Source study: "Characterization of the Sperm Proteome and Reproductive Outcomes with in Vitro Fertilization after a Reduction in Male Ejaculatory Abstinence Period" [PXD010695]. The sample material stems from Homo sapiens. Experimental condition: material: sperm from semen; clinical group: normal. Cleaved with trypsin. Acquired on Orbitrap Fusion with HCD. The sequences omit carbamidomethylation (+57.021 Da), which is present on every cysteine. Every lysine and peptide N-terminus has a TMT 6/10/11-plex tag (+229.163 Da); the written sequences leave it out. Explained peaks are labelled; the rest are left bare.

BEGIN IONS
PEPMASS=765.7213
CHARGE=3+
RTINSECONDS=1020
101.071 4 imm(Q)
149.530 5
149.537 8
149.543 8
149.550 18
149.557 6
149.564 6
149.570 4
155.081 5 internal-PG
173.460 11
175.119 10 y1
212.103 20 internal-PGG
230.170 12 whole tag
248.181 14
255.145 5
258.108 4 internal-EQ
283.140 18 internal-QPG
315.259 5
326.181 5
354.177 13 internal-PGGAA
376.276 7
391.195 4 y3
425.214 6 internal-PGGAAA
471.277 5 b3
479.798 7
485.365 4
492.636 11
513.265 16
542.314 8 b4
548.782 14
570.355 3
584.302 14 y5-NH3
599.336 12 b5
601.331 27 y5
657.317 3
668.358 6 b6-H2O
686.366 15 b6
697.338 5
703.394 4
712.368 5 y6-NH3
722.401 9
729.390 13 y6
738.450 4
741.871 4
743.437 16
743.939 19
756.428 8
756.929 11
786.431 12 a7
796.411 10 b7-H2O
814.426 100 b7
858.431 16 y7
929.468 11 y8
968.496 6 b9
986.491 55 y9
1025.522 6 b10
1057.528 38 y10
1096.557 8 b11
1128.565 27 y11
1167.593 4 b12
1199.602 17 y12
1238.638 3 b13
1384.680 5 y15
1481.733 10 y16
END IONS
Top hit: GPSAGSQPGGAAAAGAEQPLSER 99%
Monoisotopic mass: 2294.1454 Da
Mass error: -1.4 ppm
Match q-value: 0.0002
Organism: Homo sapiens